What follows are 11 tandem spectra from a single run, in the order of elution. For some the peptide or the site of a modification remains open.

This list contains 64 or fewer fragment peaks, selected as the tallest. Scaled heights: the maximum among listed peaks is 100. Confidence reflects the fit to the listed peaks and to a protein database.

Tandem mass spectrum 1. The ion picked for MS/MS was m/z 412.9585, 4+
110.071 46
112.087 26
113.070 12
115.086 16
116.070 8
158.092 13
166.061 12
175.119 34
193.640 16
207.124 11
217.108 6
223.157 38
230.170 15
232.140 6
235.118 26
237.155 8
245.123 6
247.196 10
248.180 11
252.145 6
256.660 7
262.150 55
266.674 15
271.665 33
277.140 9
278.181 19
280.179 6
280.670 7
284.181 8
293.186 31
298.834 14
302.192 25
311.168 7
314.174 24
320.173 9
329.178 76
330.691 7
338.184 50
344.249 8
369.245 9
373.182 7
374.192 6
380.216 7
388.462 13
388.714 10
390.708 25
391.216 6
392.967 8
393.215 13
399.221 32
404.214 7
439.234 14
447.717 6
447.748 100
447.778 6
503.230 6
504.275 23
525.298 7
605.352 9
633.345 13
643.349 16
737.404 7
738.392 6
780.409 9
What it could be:
#1 (+229.16)-RSS(+79.97)DPHRLESR	0.75
#2 (+229.16)-RS(+79.97)SDPHRLESR	0.25
The fragments leave the site open.
Peak identities (top candidate):
110.071 46 imm(H)
112.087 26 imm(R-17)
113.070 12 none
115.086 16 none
116.070 8 none
158.092 13 y1-17
166.061 12 none
175.119 34 y1
193.640 16 b1^2+
207.124 11 PH-28 internal
217.108 6 none
223.157 38 none
230.170 15 intact tag
232.140 6 none
235.118 26 PH internal
237.155 8 b2^2+
245.123 6 y2-17
247.196 10 none
248.180 11 none
252.145 6 none
256.660 7 none
262.150 55 y2
266.674 15 none
271.665 33 b3-98^2+
277.140 9 none
278.181 19 none
280.179 6 none
280.670 7 none
284.181 8 none
293.186 31 none
298.834 14 y7^3+
302.192 25 none
311.168 7 none
314.174 24 none
320.173 9 none
329.178 76 b4-98^2+
330.691 7 y5^2+
338.184 50 none
344.249 8 none
369.245 9 none
373.182 7 y3-18
374.192 6 none
380.216 7 none
388.462 13 prec-98^4+
388.714 10 prec-98^4+ 13C
390.708 25 y6-17^2+
391.216 6 PHR internal
392.967 8 none
393.215 13 none
399.221 32 y6^2+
404.214 7 none
439.234 14 y7-17^2+
447.717 6 none
447.748 100 y7^2+
447.778 6 none
503.230 6 none
504.275 23 y4
525.298 7 none
605.352 9 none
633.345 13 PHRLE internal
643.349 16 y5-17
737.404 7 none
738.392 6 none
780.409 9 y6-17

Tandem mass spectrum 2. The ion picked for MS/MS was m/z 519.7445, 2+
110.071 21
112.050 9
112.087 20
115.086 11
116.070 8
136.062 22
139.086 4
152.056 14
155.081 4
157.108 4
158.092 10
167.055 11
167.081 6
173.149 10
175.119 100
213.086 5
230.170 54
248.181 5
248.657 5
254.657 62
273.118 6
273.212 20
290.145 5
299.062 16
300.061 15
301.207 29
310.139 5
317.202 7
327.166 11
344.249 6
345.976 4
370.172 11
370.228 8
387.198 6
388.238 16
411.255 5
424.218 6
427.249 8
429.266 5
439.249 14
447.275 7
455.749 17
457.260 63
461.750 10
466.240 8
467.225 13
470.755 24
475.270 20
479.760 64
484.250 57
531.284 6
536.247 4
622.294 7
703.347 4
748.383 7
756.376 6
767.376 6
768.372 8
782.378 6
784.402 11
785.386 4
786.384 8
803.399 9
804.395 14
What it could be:
#1 (+229.16)-ASS(+79.97)PPDR	0.98
Peak identities:
110.071 21 none
112.050 9 none
112.087 20 imm(R-17)
115.086 11 none
116.070 8 none
136.062 22 none
139.086 4 none
152.056 14 none
155.081 4 none
157.108 4 y1-18
158.092 10 y1-17
167.055 11 none
167.081 6 none
173.149 10 none
175.119 100 y1
213.086 5 none
230.170 54 intact tag
248.181 5 none
248.657 5 none
254.657 62 none
273.118 6 y2-17
273.212 20 a1
290.145 5 y2
299.062 16 none
300.061 15 none
301.207 29 b1
310.139 5 PPD internal
317.202 7 none
327.166 11 none
344.249 6 none
345.976 4 none
370.172 11 y3-17
370.228 8 b2-18
387.198 6 y3
388.238 16 b2
411.255 5 none
424.218 6 none
427.249 8 none
429.266 5 none
439.249 14 none
447.275 7 none
455.749 17 none
457.260 63 b3-98
461.750 10 none
466.240 8 y4-18
467.225 13 y4-17
470.755 24 prec-98^2+
475.270 20 none
479.760 64 none
484.250 57 y4
531.284 6 none
536.247 4 none
622.294 7 none
703.347 4 none
748.383 7 none
756.376 6 none
767.376 6 none
768.372 8 none
782.378 6 none
784.402 11 none
785.386 4 none
786.384 8 none
803.399 9 none
804.395 14 none

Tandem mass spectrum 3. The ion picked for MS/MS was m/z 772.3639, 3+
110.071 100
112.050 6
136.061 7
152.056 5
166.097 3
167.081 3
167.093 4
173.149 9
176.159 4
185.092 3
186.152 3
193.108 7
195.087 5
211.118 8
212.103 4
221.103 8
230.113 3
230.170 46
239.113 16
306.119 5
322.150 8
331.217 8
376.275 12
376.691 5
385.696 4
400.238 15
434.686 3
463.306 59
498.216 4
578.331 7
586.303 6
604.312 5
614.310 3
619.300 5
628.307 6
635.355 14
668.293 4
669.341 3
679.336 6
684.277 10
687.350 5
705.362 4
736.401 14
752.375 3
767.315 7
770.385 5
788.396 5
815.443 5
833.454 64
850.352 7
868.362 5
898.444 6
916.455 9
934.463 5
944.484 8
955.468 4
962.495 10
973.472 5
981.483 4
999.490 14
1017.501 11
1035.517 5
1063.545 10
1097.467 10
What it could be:
#1 (+229.16)-TS(+79.97)GETTQTHTEPTGDSK(+229.16)	0.95
Peak identities:
110.071 100 imm(H)
112.050 6 none
136.061 7 none
152.056 5 none
166.097 3 none
167.081 3 none
167.093 4 none
173.149 9 none
176.159 4 none
185.092 3 none
186.152 3 none
193.108 7 none
195.087 5 none
211.118 8 TH-28 internal
212.103 4 TQ-18 internal
221.103 8 TH-18 internal
230.113 3 TQ internal
230.170 46 intact tag
239.113 16 TH internal
306.119 5 none
322.150 8 none
331.217 8 b1
376.275 12 y1
376.691 5 none
385.696 4 none
400.238 15 b2-98
434.686 3 none
463.306 59 y2
498.216 4 b2
578.331 7 y3
586.303 6 b4-98
604.312 5 none
614.310 3 none
619.300 5 none
628.307 6 b10-98^2+
635.355 14 y4
668.293 4 b10-18^2+
669.341 3 none
679.336 6 none
684.277 10 b4
687.350 5 b5-98
705.362 4 none
736.401 14 y5
752.375 3 none
767.315 7 b5-18
770.385 5 none
788.396 5 b6-98
815.443 5 y6-18
833.454 64 y6
850.352 7 none
868.362 5 b6-18
898.444 6 none
916.455 9 b7-98
934.463 5 none
944.484 8 y7-18
955.468 4 none
962.495 10 y7
973.472 5 none
981.483 4 none
999.490 14 none
1017.501 11 b8-98
1035.517 5 none
1063.545 10 y8
1097.467 10 b8-18

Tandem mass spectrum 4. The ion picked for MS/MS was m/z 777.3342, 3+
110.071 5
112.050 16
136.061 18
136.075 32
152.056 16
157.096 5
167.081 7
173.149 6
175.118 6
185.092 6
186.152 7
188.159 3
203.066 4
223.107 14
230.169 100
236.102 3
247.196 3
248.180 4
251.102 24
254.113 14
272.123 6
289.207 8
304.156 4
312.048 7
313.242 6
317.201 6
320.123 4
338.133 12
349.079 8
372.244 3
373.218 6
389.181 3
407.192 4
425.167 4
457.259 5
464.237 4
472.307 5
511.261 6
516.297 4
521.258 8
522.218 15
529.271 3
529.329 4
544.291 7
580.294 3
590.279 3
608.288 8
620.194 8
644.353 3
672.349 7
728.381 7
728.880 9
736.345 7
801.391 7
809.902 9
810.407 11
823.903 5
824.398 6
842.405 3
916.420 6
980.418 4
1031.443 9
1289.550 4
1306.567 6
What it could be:
#1 (+229.16)-SM(+15.99)GSQEDDSGNK(+229.16)PSSYS(+79.97)	0.45
#2 (+229.16)-SM(+15.99)GSQEDDSGNK(+229.16)PSS(+79.97)YS	0.35
#3 (+229.16)-SM(+15.99)GSQEDDSGNK(+229.16)PS(+79.97)SYS	0.15
The fragments leave the site open.
Peak identities (top candidate):
110.071 5 none
112.050 16 none
136.061 18 none
136.075 32 imm(Y)
152.056 16 none
157.096 5 none
167.081 7 none
173.149 6 none
175.118 6 none
185.092 6 none
186.152 7 none
188.159 3 none
203.066 4 none
223.107 14 none
230.169 100 intact tag
236.102 3 none
247.196 3 none
248.180 4 none
251.102 24 y2-98
254.113 14 PSS-18 internal
272.123 6 PSS internal
289.207 8 a1
304.156 4 none
312.048 7 none
313.242 6 none
317.201 6 b1
320.123 4 none
338.133 12 y3-98
349.079 8 y2
372.244 3 none
373.218 6 none
389.181 3 none
407.192 4 none
425.167 4 y4-98
457.259 5 b3-64
464.237 4 b2
472.307 5 none
511.261 6 none
516.297 4 none
521.258 8 b3
522.218 15 y5-98
529.271 3 none
529.329 4 GNK(+229.16) internal
544.291 7 b4-64
580.294 3 a4
590.279 3 b4-18
608.288 8 b4
620.194 8 y5
644.353 3 none
672.349 7 b5-64
728.381 7 none
728.880 9 none
736.345 7 b5
801.391 7 b6-64
809.902 9 none
810.407 11 none
823.903 5 none
824.398 6 none
842.405 3 none
916.420 6 b7-64
980.418 4 b7
1031.443 9 b8-64
1289.550 4 none
1306.567 6 none

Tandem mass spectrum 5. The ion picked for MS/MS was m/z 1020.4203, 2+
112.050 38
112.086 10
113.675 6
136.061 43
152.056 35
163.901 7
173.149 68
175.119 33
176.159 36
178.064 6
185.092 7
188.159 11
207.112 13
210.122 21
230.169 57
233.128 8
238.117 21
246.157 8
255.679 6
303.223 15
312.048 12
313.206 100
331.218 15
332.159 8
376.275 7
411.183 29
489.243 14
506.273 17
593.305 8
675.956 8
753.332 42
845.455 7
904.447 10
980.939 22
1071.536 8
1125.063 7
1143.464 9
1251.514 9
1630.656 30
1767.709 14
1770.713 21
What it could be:
#1 (+229.16)-T(+79.97)PTC(+57.02)QSSTDC(+57.02)SPYAR	0.85
#2 (+229.16)-TPT(+79.97)C(+57.02)QSSTDC(+57.02)SPYAR	0.10
The fragments leave the site open.
Peak identities (top candidate):
112.050 38 none
112.086 10 imm(R-17)
113.675 6 none
136.061 43 none
152.056 35 none
163.901 7 none
173.149 68 none
175.119 33 y1
176.159 36 none
178.064 6 none
185.092 7 none
188.159 11 none
207.112 13 none
210.122 21 none
230.169 57 intact tag
233.128 8 none
238.117 21 none
246.157 8 y2
255.679 6 none
303.223 15 none
312.048 12 none
313.206 100 none
331.218 15 none
332.159 8 none
376.275 7 none
411.183 29 b1
489.243 14 y4-17
506.273 17 y4
593.305 8 y5
675.956 8 none
753.332 42 y6
845.455 7 none
904.447 10 none
980.939 22 none
1071.536 8 none
1125.063 7 none
1143.464 9 y10
1251.514 9 none
1630.656 30 none
1767.709 14 none
1770.713 21 none

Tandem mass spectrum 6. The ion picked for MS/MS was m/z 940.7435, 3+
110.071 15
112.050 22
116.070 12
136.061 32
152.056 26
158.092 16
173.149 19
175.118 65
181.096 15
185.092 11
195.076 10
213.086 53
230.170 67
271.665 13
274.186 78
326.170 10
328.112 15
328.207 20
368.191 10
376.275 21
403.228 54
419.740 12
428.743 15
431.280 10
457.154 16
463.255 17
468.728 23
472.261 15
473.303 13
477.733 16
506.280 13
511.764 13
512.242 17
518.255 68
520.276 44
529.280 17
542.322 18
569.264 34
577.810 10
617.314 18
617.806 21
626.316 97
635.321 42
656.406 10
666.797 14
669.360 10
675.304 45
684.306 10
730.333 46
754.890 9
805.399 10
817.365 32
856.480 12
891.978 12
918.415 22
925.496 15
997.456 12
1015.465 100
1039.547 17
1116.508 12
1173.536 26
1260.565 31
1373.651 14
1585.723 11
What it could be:
#1 (+229.16)-SRS(+79.97)LSNS(+79.97)NPDISGTPTSPDDEVR	0.85
#2 (+229.16)-S(+79.97)RSLSNS(+79.97)NPDISGTPTSPDDEVR	0.10
The fragments leave the site open.
Peak identities (top candidate):
110.071 15 none
112.050 22 none
116.070 12 none
136.061 32 none
152.056 26 none
158.092 16 y1-17
173.149 19 none
175.118 65 y1
181.096 15 none
185.092 11 SP internal
195.076 10 none
213.086 53 PD internal
230.170 67 intact tag
271.665 13 b3-98^2+
274.186 78 y2
326.170 10 PDI internal
328.112 15 PDD internal
328.207 20 b4-98^2+
368.191 10 b4-18^2+
376.275 21 none
403.228 54 y3
419.740 12 none
428.743 15 b6-98^2+
431.280 10 none
457.154 16 PDDE internal
463.255 17 none
468.728 23 b6-18^2+
472.261 15 none
473.303 13 b2
477.733 16 b6^2+
506.280 13 none
511.764 13 none
512.242 17 b7-98^2+
518.255 68 y4
520.276 44 none
529.280 17 none
542.322 18 b3-98
569.264 34 b8-98^2+
577.810 10 none
617.314 18 none
617.806 21 none
626.316 97 none
635.321 42 none
656.406 10 none
666.797 14 none
669.360 10 none
675.304 45 b10-98^2+
684.306 10 none
730.333 46 y6
754.890 9 none
805.399 10 none
817.365 32 y7
856.480 12 b6-98
891.978 12 none
918.415 22 y8
925.496 15 none
997.456 12 y9-18
1015.465 100 y9
1039.547 17 none
1116.508 12 y10
1173.536 26 y11
1260.565 31 y12
1373.651 14 y13
1585.723 11 y15

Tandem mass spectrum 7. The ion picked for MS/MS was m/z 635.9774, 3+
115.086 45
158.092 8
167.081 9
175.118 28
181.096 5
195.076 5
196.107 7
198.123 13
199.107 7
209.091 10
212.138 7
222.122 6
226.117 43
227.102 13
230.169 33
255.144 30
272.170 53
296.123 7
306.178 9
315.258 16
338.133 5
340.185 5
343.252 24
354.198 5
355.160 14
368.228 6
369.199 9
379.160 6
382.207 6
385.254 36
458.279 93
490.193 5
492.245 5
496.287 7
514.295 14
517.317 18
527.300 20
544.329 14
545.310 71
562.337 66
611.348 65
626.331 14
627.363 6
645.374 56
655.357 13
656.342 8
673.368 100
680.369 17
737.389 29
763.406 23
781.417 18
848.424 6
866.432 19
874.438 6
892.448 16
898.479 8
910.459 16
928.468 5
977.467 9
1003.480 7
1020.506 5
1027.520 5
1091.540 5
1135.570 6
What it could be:
#1 (+229.16)-LDSQPQETS(+79.97)PELPR	0.95
Peak identities:
115.086 45 none
158.092 8 y1-17
167.081 9 none
175.118 28 y1
181.096 5 none
195.076 5 none
196.107 7 none
198.123 13 QP-28 internal
199.107 7 PE-28 internal
209.091 10 PE-18 internal
212.138 7 none
222.122 6 none
226.117 43 QP internal
227.102 13 PE internal
230.169 33 intact tag
255.144 30 y2-17
272.170 53 y2
296.123 7 none
306.178 9 y5^2+
315.258 16 a1
338.133 5 none
340.185 5 PEL internal
343.252 24 b1
354.198 5 none
355.160 14 PQE internal
368.228 6 y3-17
369.199 9 none
379.160 6 none
382.207 6 none
385.254 36 y3
458.279 93 b2
490.193 5 none
492.245 5 none
496.287 7 y4-18
514.295 14 y4
517.317 18 a3
527.300 20 b3-18
544.329 14 none
545.310 71 b3
562.337 66 none
611.348 65 y5
626.331 14 none
627.363 6 none
645.374 56 a4
655.357 13 b4-18
656.342 8 b4-17
673.368 100 b4
680.369 17 y6-98
737.389 29 none
763.406 23 none
781.417 18 y7-98
848.424 6 none
866.432 19 none
874.438 6 none
892.448 16 none
898.479 8 b6
910.459 16 y8-98
928.468 5 none
977.467 9 none
1003.480 7 none
1020.506 5 none
1027.520 5 b7
1091.540 5 none
1135.570 6 y10-98

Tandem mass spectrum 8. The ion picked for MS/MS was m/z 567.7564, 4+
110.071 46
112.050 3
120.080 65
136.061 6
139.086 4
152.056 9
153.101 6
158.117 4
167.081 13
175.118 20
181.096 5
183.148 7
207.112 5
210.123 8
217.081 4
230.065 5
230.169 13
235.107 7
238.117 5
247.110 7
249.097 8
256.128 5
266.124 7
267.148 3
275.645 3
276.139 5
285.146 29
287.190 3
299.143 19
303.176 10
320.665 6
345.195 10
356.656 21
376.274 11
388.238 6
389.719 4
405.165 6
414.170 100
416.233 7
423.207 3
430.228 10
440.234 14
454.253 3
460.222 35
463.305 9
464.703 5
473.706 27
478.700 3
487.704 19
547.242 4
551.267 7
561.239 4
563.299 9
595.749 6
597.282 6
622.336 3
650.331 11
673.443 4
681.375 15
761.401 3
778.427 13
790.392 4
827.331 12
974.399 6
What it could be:
#1 (+229.16)-DDHDDFFS(+79.97)TTPLQHQR	0.60
#2 (+229.16)-DDHDDFFSTT(+79.97)PLQHQR	0.30
#3 (+229.16)-DDHDDFFST(+79.97)TPLQHQR	0.05
The fragments leave the site open.
Peak identities (top candidate):
110.071 46 imm(H)
112.050 3 none
120.080 65 imm(F)
136.061 6 none
139.086 4 none
152.056 9 none
153.101 6 none
158.117 4 none
167.081 13 none
175.118 20 y1
181.096 5 none
183.148 7 none
207.112 5 none
210.123 8 none
217.081 4 none
230.065 5 none
230.169 13 intact tag
235.107 7 none
238.117 5 none
247.110 7 none
249.097 8 none
256.128 5 none
266.124 7 QH internal
267.148 3 none
275.645 3 none
276.139 5 y4-17^2+
285.146 29 none
287.190 3 none
299.143 19 b3^2+
303.176 10 y2
320.665 6 none
345.195 10 b1
356.656 21 b4^2+
376.274 11 none
388.238 6 none
389.719 4 y6^2+
405.165 6 b5-18^2+
414.170 100 b5^2+
416.233 7 none
423.207 3 y3-17
430.228 10 none
440.234 14 y3
454.253 3 none
460.222 35 b2
463.305 9 none
464.703 5 none
473.706 27 none
478.700 3 b6-18^2+
487.704 19 b6^2+
547.242 4 none
551.267 7 y4-17
561.239 4 b7^2+
563.299 9 none
595.749 6 b8-98^2+
597.282 6 b3
622.336 3 none
650.331 11 none
673.443 4 none
681.375 15 y5
761.401 3 y6-17
778.427 13 y6
790.392 4 none
827.331 12 b5
974.399 6 b6

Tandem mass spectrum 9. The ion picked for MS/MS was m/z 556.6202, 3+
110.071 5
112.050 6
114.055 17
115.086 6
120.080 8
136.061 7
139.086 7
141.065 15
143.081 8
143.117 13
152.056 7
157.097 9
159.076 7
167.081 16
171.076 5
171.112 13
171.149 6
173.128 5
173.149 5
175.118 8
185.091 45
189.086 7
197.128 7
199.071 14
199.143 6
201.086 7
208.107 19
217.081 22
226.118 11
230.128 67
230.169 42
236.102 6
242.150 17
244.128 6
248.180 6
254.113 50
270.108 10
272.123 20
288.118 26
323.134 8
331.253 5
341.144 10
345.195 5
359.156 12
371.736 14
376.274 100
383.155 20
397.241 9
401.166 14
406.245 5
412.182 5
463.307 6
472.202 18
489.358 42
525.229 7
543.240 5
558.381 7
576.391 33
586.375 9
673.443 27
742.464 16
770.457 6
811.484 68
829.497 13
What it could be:
#1 (+42.01)-AASEAAVVSS(+79.97)PSLK(+229.16)	0.98
Peak identities:
110.071 5 none
112.050 6 none
114.055 17 b1
115.086 6 AA-28 internal
120.080 8 none
136.061 7 none
139.086 7 none
141.065 15 AS-18 internal
143.081 8 AA internal
143.117 13 AV-28 internal
152.056 7 none
157.097 9 a2
159.076 7 AS internal
167.081 16 b2-18
171.076 5 none
171.112 13 AV internal
171.149 6 VV-28 internal
173.128 5 none
173.149 5 none
175.118 8 none
185.091 45 b2
189.086 7 SE-28 internal
197.128 7 none
199.071 14 SE-18 internal
199.143 6 VV internal
201.086 7 EA internal
208.107 19 none
217.081 22 SE internal
226.118 11 none
230.128 67 none
230.169 42 intact tag
236.102 6 none
242.150 17 AAV internal
244.128 6 a3
248.180 6 none
254.113 50 b3-18
270.108 10 ASE-18 internal
272.123 20 b3
288.118 26 ASE internal
323.134 8 none
331.253 5 none
341.144 10 none
345.195 5 none
359.156 12 ASEA internal
371.736 14 y5-98^2+
376.274 100 y1
383.155 20 b4-18
397.241 9 none
401.166 14 b4
406.245 5 none
412.182 5 none
463.307 6 none
472.202 18 b5
489.358 42 y2
525.229 7 b6-18
543.240 5 b6
558.381 7 y3-18
576.391 33 y3
586.375 9 none
673.443 27 y4
742.464 16 y5-98
770.457 6 none
811.484 68 none
829.497 13 y6-98

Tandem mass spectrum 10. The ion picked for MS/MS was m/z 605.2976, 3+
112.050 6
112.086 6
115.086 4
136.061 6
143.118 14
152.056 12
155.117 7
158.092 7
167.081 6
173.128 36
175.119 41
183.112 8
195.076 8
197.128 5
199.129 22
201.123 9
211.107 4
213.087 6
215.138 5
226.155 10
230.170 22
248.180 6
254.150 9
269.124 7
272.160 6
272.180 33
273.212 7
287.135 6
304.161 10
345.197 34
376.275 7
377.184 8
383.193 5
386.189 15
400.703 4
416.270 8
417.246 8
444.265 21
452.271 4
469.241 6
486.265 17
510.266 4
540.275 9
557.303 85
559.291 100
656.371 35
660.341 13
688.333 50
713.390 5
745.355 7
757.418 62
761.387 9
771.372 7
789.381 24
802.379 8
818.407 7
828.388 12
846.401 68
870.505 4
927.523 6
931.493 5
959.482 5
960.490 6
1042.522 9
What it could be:
#1 (+229.16)-DVDETGITVAS(+79.97)LER	0.99
Peak identities:
112.050 6 none
112.086 6 imm(R-17)
115.086 4 none
136.061 6 none
143.118 14 none
152.056 12 none
155.117 7 none
158.092 7 y1-17
167.081 6 none
173.128 36 TV-28 internal
175.119 41 y1
183.112 8 TV-18 internal
195.076 8 none
197.128 5 IT-18 internal
199.129 22 none
201.123 9 TV internal
211.107 4 none
213.087 6 none
215.138 5 IT internal
226.155 10 none
230.170 22 intact tag
248.180 6 none
254.150 9 TGI-18 internal
269.124 7 none
272.160 6 TGI internal
272.180 33 none
273.212 7 none
287.135 6 y2-17
304.161 10 y2
345.197 34 b1
376.275 7 none
377.184 8 none
383.193 5 none
386.189 15 none
400.703 4 none
416.270 8 a2
417.246 8 y3
444.265 21 b2
452.271 4 none
469.241 6 none
486.265 17 y4-98
510.266 4 none
540.275 9 none
557.303 85 y5-98
559.291 100 b3
656.371 35 y6-98
660.341 13 a4
688.333 50 b4
713.390 5 none
745.355 7 none
757.418 62 y7-98
761.387 9 a5
771.372 7 b5-18
789.381 24 b5
802.379 8 none
818.407 7 a6
828.388 12 b6-18
846.401 68 b6
870.505 4 y8-98
927.523 6 y9-98
931.493 5 a7
959.482 5 b7
960.490 6 none
1042.522 9 b8-18

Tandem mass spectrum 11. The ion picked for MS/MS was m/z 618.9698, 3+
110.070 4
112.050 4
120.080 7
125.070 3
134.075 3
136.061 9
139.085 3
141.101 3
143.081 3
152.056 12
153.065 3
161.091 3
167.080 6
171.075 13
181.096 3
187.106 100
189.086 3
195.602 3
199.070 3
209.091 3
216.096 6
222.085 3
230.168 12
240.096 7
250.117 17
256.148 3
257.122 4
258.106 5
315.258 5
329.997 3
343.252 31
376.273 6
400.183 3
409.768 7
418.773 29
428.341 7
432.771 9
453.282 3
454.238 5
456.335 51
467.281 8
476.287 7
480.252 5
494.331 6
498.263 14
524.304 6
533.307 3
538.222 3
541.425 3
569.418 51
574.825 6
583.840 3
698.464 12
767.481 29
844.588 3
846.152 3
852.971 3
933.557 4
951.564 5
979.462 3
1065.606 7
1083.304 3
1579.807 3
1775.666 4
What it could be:
#1 (+229.16)-LIIES(+79.97)PSNTSSTEPA	0.98
Peak identities:
110.070 4 none
112.050 4 none
120.080 7 none
125.070 3 none
134.075 3 none
136.061 9 none
139.085 3 none
141.101 3 none
143.081 3 none
152.056 12 none
153.065 3 none
161.091 3 TS-28 internal
167.080 6 none
171.075 13 TS-18 internal
181.096 3 none
187.106 100 y2
189.086 3 TS internal
195.602 3 none
199.070 3 none
209.091 3 none
216.096 6 NT internal
222.085 3 none
230.168 12 intact tag
240.096 7 none
250.117 17 none
256.148 3 none
257.122 4 none
258.106 5 none
315.258 5 a1
329.997 3 none
343.252 31 b1
376.273 6 none
400.183 3 PSNT internal
409.768 7 none
418.773 29 none
428.341 7 a2
432.771 9 none
453.282 3 none
454.238 5 none
456.335 51 b2
467.281 8 none
476.287 7 none
480.252 5 none
494.331 6 none
498.263 14 none
524.304 6 none
533.307 3 none
538.222 3 none
541.425 3 a3
569.418 51 b3
574.825 6 none
583.840 3 none
698.464 12 b4
767.481 29 b5-98
844.588 3 none
846.152 3 none
852.971 3 none
933.557 4 none
951.564 5 b7-98
979.462 3 none
1065.606 7 b8-98
1083.304 3 none
1579.807 3 none
1775.666 4 none

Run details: Sample species: Homo sapiens. Enzyme: trypsin. Instrument for these spectra: Q Exactive.